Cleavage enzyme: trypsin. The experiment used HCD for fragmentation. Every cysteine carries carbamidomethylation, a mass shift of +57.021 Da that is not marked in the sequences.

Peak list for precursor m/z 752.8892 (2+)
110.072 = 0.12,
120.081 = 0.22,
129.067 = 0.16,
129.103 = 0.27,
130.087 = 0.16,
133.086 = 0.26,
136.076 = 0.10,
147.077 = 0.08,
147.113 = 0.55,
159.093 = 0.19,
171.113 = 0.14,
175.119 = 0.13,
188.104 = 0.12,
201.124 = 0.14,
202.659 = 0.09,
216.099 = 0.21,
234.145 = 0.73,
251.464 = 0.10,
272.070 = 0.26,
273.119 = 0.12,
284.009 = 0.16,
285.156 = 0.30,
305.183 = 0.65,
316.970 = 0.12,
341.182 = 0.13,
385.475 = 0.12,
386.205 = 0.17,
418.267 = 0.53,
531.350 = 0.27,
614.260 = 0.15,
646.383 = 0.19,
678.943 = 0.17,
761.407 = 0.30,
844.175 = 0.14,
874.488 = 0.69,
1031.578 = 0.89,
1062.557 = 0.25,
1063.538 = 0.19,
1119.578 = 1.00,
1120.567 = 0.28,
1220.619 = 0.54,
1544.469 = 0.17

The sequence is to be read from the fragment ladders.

Given a precursor m/z of 752.8892 and a charge of 2+, the neutral mass equals 1503.764 Da.

y ladder, read from the C-terminal end, beginning with water plus a proton (19.018):
y1 147.113: +128.095 = K
y2 234.145: +87.032 = S
y3 305.183: +71.038 = A
y4 418.267: +113.084 = L/I
y5 531.350: +113.083 = L/I
y6 646.383: +115.033 = a mass that would fit D
y7 761.407: +115.024 = D
y8 874.488: +113.081 = L/I
y10 1062.557: +188.069 = a gap (could be G + M, or S + T, in either order)
y11 1119.578: +57.021 = G
y12 1220.619: +101.041 = T
From the last y ion to the intact peptide (MH+): 284.15 = a gap (could be Q + R, in either order)

Reading from the N-terminal end, the b series starts at a proton (1.007):
b2 171.113: +170.106 = a gap (could be A + V, or G + L/I, in either order)
b3 285.156: +114.043 = N
b4 386.205: +101.049 = T

From these steps alone: <gap 170.106>NTG<gap 188.069>LD<gap 115.033>LLASK. Mass does not tell L from I, so L stands for either.

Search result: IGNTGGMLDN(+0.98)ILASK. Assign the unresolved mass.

170.106 = IG (calculated 170.106)
188.069 = GM (calculated 188.062)
115.033 = N(+0.98) (calculated 115.027)
The peptide's calculated mass is 1503.760 Da.

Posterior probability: 0.99
Marked peaks: y1-H2O+ at 129.103 | y1-NH3+ at 130.087 | y1+ at 147.113 | b2+ at 171.113 | int. NT-CO at 188.104 | int. NT at 216.099 | y2+ at 234.145 | int. GNT at 273.119 | b3+ at 285.156 | y3+ at 305.183 | b4+ at 386.205 | y4+ at 418.267 | y5+ at 531.350 | b7-NH3+ at 614.260 | y6+ at 646.383 | y7+ at 761.407 | y8+ at 874.488 | y10+ at 1062.557 | y11+ at 1119.578 | y12+ at 1220.619